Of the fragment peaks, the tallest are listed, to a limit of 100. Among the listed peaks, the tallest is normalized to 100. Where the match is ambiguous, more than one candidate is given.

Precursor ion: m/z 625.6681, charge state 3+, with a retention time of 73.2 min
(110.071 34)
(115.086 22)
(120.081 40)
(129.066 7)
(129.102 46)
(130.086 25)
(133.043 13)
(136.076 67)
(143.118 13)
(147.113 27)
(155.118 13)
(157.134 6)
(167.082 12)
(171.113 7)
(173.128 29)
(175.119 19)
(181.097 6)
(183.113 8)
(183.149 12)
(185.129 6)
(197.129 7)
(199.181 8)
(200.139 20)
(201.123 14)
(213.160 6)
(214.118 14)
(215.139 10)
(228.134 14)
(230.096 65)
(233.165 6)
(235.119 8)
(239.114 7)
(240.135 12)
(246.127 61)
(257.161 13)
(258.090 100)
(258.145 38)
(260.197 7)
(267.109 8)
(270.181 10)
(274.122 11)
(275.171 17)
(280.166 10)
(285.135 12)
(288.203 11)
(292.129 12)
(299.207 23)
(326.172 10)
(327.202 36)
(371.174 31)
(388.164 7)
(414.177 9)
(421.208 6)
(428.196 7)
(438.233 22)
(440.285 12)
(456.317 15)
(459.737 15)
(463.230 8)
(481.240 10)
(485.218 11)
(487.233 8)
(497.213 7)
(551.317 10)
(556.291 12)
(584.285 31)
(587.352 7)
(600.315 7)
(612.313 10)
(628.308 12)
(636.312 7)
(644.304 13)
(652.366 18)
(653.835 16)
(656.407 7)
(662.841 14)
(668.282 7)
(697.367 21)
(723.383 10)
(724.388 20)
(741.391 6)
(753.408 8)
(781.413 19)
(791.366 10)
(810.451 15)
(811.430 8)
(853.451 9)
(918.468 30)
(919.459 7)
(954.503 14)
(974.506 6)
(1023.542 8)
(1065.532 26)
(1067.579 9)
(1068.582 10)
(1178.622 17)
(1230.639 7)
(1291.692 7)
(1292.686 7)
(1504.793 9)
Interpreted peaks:
ion	m/z
y1 +K	147.113
y2 +Q	275.171
y3 +Y	438.233
y4 +L	551.317
y5 +T	652.366
y6 +E	781.413
y7 +H	918.468
y7++	459.737
y8 +F	1065.532
y9 +L	1178.622
y10 +I	1291.692
y12++ +GV	724.388
y13 +G	1504.793
b11++	612.313
b12++ +T	662.841
y1-H2O	129.102
y1-NH3	130.086
y2-H2O	257.161
y2-NH3	258.145
y3-NH3	421.208
b12-H2O++	653.835
internal GGV	214.118
internal IGG	228.134
internal GVI	270.181
internal IGGV	327.202
internal FHE	414.177
internal HETL	481.240
Imm-H	110.071
Imm-F	120.081
Imm-Y	136.076
y10 M+1	1292.686
Candidate: (ac)-QSIGGVILFHETLYQK (fairly high)
Modified residues: acetylation on the N-terminus
Formula: C87H135N21O25
Calculated mass: 1873.9938 Da
Matched intensity: 40%
Backbone bonds with an ion: 12 of 15
Source protein: Fructose-bisphosphate aldolase B (ALDOB, P05062)

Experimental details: Biological source: Homo sapiens. Sample conditions: clinical group: histologically normal; time: adult; material: heart; extract: SDS-PAGE gel protein fractionation; method: gel fractionation, LTQ Orbitrap Elite; fraction: 14. How were the ions fragmented? By HCD.